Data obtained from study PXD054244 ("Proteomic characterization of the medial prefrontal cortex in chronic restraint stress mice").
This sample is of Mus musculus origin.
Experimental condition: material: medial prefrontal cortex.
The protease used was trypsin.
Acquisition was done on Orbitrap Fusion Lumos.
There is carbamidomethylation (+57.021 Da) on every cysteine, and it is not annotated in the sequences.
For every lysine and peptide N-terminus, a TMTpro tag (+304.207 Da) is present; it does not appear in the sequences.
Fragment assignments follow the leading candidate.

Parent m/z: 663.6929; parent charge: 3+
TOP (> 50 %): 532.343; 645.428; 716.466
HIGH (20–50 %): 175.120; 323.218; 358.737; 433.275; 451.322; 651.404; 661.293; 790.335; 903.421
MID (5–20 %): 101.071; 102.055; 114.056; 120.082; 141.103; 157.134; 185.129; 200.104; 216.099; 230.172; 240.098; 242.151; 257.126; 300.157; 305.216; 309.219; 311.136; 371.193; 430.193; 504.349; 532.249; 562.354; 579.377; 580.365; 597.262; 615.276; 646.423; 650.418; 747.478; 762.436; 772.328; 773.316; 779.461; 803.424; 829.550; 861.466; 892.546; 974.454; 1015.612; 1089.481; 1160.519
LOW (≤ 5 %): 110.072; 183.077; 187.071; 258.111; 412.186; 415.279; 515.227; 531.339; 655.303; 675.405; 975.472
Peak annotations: 101.071 (imm(Q)), 102.055 (imm(E)), 157.134 (int IA-CO), 175.120 (y1), 185.129 (int IA), 187.071 (int AD), 258.111 (int ADA), 300.157 (int LAD), 305.216 (whole tag), 371.193 (int ALAD), 433.275 (b1), 504.349 (a2), 515.227 (y4-NH3), 532.249 (y4), 532.343 (b2), 645.428 (b3), 661.293 (y5), 716.466 (b4), 772.328 (y6-H2O), 773.316 (y6-NH3), 790.335 (y6), 829.550 (b5), 903.421 (y7), 974.454 (y8), 1015.612 (b7), 1089.481 (y9), 1160.519 (y10)
Putative IDs:
1. QVIALADAIEENQDR 99%
Formula: C78[13C]7H142N22[15N]2O30
Calculated mass: 1988.0499 Da
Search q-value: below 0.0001
Neutral mass: 1988.057 Da
Residues the ladder does not order: N12-D14